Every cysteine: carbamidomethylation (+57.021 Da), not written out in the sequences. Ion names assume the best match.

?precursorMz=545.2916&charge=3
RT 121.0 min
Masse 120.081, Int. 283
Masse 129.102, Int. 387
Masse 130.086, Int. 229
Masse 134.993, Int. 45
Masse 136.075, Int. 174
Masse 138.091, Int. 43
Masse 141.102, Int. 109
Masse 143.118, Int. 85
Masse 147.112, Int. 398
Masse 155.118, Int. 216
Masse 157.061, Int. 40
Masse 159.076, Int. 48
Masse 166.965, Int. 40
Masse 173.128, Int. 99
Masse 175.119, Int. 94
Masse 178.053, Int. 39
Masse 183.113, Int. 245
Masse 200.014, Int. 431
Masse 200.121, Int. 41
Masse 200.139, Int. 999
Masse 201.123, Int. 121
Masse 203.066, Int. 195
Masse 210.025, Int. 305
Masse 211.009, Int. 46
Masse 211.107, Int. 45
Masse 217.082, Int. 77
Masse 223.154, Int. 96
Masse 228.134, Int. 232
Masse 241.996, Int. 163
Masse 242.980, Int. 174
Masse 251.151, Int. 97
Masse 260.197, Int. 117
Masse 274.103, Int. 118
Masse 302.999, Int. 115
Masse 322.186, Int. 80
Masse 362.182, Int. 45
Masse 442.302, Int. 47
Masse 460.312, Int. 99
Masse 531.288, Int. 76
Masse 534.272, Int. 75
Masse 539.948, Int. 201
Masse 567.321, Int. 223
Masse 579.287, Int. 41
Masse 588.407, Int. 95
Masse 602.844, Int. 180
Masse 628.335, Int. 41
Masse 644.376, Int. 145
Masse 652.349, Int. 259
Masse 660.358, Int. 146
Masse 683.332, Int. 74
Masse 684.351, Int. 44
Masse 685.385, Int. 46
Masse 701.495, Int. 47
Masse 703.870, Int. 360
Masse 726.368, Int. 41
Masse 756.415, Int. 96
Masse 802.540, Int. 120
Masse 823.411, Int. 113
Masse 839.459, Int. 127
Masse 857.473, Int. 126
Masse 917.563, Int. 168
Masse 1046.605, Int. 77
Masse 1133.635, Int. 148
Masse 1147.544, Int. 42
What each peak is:
200.139 a2
147.112 y1
129.102 y1-H2O
703.870 y13++
228.134 b2
130.086 y1-NH3
567.321 y10++
602.844 y11++
917.563 y8
1133.635 y10
660.358 y12++
802.540 y7
274.103 internal-SDA
260.197 y2
460.312 y4
588.407 y5
1046.605 y9
701.495 y6
442.302 y4-H2O
211.107 b2-NH3
Proposed peptides:
1) NLSDASEDTLKSLIK - 99%
Modifications: none
Molecular formula: C69H120N18O27
Theoretical neutral mass: 1632.8570 Da
Error: -2.5 ppm
Bond coverage: 12 of 14
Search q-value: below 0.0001

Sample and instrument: The sample under study is from Drosophila melanogaster. Experimental condition: material: whole larvae lysate; extract: anti-Myc immunoprecipitation. Cleavage enzyme: trypsin. Instrument used: Q Exactive.